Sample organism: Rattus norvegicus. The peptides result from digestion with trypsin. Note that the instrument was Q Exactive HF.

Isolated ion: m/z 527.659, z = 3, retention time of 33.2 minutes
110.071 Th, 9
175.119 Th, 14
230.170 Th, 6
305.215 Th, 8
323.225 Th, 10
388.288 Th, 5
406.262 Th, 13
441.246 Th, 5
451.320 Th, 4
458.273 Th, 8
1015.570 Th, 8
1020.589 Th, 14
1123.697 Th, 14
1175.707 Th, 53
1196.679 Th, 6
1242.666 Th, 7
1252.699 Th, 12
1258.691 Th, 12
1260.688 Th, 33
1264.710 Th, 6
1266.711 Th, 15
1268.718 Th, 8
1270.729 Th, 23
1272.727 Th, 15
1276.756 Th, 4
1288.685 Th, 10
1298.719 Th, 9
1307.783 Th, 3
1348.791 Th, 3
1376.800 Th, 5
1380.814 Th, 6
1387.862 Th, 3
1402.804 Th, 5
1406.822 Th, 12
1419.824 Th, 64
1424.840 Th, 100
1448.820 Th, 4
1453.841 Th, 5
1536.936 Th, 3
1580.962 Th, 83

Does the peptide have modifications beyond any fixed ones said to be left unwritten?
Yes, list a TMTpro tag on the N-terminus and a TMTpro tag on K5.

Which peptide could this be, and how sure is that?
[+304.2071]-TPSTK[+304.2071]PSVR
Estimated probability: 99%
Alternatives: n/a

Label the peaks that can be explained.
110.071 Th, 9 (n/a)
175.119 Th, 14 (y1)
230.170 Th, 6 (n/a)
305.215 Th, 8 (intact tag)
323.225 Th, 10 (n/a)
388.288 Th, 5 (n/a)
406.262 Th, 13 (b1)
441.246 Th, 5 (y4-17)
451.320 Th, 4 (n/a)
458.273 Th, 8 (y4)
1015.570 Th, 8 (n/a)
1020.589 Th, 14 (n/a)
1123.697 Th, 14 (b5)
1175.707 Th, 53 (y8)
1196.679 Th, 6 (n/a)
1242.666 Th, 7 (n/a)
1252.699 Th, 12 (n/a)
1258.691 Th, 12 (n/a)
1260.688 Th, 33 (n/a)
1264.710 Th, 6 (n/a)
1266.711 Th, 15 (n/a)
1268.718 Th, 8 (n/a)
1270.729 Th, 23 (n/a)
1272.727 Th, 15 (n/a)
1276.756 Th, 4 (n/a)
1288.685 Th, 10 (n/a)
1298.719 Th, 9 (n/a)
1307.783 Th, 3 (b7)
1348.791 Th, 3 (n/a)
1376.800 Th, 5 (n/a)
1380.814 Th, 6 (n/a)
1387.862 Th, 3 (n/a)
1402.804 Th, 5 (n/a)
1406.822 Th, 12 (n/a)
1419.824 Th, 64 (n/a)
1424.840 Th, 100 (n/a)
1448.820 Th, 4 (n/a)
1453.841 Th, 5 (n/a)
1536.936 Th, 3 (n/a)
1580.962 Th, 83 (precursor)

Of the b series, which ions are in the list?
b1, b5 and b7.

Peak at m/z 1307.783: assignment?
Assignment for m/z 1307.783: b7, i.e. the first 7 residues (TPSTKPS), charge 1+.